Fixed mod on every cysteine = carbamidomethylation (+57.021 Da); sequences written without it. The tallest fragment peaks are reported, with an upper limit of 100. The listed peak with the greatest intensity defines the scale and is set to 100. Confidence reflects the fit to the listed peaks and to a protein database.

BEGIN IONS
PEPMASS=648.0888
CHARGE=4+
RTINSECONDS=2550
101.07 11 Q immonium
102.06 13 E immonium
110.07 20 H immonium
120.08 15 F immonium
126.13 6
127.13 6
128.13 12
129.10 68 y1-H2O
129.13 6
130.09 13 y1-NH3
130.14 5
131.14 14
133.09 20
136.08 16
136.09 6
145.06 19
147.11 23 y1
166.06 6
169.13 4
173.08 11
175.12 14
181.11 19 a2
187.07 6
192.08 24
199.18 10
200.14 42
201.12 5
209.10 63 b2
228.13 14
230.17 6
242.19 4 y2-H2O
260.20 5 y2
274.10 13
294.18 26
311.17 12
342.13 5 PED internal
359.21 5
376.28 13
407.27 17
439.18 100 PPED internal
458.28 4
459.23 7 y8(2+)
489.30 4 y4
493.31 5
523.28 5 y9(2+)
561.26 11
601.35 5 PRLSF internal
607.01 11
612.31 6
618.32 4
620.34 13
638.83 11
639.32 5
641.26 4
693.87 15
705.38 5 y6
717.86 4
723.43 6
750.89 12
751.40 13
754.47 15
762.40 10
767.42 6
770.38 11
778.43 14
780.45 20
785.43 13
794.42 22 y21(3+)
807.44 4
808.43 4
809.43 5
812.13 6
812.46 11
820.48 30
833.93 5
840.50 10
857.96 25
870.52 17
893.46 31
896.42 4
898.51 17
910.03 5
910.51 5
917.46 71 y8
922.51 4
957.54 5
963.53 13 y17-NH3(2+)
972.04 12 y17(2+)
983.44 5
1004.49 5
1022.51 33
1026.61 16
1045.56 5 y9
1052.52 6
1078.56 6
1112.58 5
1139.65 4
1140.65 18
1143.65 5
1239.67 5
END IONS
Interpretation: AHPPEDPRLSFPSIKPDTDQTLK (highly likely)
PTMs: none | Monoisotopic mass: 2588.3235 Da | Precursor mass error: +1.0 ppm | Backbone bonds with an ion: 8 of 22 | From protein: Zinc finger protein ubi-d4 (DPF2, Q92785) | Protein positions: 85-107

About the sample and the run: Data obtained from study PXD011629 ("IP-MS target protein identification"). Recorded for this sample: material: SDS-PAGE gel band of immunoprecipitate; treatment: immunoprecipitation with monoclonal antibody; extract: antibody pull-down, in-gel digest. Proteins were digested with trypsin. Fragmentation by HCD.